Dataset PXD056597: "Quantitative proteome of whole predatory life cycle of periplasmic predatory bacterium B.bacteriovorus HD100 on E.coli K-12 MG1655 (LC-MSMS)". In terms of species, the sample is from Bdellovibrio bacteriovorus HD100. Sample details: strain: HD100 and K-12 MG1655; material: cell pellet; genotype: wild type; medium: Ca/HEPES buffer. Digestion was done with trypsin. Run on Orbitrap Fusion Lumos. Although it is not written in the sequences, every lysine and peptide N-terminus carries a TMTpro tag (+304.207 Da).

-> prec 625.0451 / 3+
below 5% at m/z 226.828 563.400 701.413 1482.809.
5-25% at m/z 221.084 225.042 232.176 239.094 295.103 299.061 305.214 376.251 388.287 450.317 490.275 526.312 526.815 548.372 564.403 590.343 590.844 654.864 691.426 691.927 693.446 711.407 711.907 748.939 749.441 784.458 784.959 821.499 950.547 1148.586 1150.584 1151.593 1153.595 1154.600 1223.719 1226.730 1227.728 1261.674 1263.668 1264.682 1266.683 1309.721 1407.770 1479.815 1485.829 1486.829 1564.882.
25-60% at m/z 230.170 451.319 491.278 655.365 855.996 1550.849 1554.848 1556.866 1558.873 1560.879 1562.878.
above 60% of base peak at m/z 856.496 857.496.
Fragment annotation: [(305.214, "cleaved tag"), (376.251, "b1"), (451.319, "y1"), (491.278, "b2"), (526.815, "b4 2+"), (564.403, "y2"), (590.844, "b5 2+"), (655.365, "b6 2+"), (691.927, "y6 2+"), (693.446, "y3"), (711.907, "b7 2+"), (749.441, "y7 2+"), (821.499, "y4"), (950.547, "y5"), (1309.721, "b6")]
Candidates:
  ADKEQEIK (almost certain, 99%)
Modifications: only the fixed ones; Bonds covered: 7 of 7; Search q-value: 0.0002; Protein: Large ribosomal subunit protein uL10 (rplJ, Q6MJ05); Position in protein: 11-18; Species: Bdellovibrio bacteriovorus; Order taken from the database: none